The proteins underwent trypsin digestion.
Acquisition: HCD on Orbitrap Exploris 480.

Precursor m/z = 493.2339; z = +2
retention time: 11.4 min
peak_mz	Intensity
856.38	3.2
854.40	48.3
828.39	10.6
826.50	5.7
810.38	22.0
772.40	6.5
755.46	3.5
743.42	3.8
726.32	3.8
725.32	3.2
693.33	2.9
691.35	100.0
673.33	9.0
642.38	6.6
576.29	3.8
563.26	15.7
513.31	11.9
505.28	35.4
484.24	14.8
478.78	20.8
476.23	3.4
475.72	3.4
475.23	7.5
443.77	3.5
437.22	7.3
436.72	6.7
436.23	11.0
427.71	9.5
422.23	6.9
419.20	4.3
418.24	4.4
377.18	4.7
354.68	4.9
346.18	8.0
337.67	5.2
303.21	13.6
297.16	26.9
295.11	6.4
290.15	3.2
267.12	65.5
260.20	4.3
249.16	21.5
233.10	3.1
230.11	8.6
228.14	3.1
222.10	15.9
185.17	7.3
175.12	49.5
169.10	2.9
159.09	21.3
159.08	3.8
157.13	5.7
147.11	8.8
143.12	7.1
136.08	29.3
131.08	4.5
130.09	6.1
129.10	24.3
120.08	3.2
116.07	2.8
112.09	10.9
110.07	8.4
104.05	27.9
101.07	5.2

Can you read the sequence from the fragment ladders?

Since the precursor at m/z 493.2339 has charge 2+, its neutral mass is 984.453 Da.

The y series goes from the C-terminus, and its starting value is water plus a proton (19.018):
y1 147.11: +128.09 = K
y2 303.21: +156.10 = R
y3 418.24: +115.03 = D
y4 505.28: +87.04 = S
y5 691.35: +186.07 = W
y6 854.40: +163.05 = Y
Delta mass, final y ion to intact peptide (MH+): 131.06 = M

We match the spectrum to MYWSDRK, calculated mass 984.449 Da.

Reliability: very high
Annotated peaks:
* 104.05 = Imm-M
* 112.09 = Imm-R-NH3
* 129.10 = y1-H2O
* 130.09 = y1-NH3
* 136.08 = Imm-Y
* 147.11 = y1
* 159.09 = Imm-W
* 267.12 = a2
* 295.11 = b2
* 303.21 = y2
* 337.67 = y5-NH3++
* 346.18 = y5++
* 418.24 = y3
* 419.20 = y6-NH3++
* 427.71 = y6++
* 505.28 = y4
* 673.33 = y5-H2O
* 691.35 = y5
* 854.40 = y6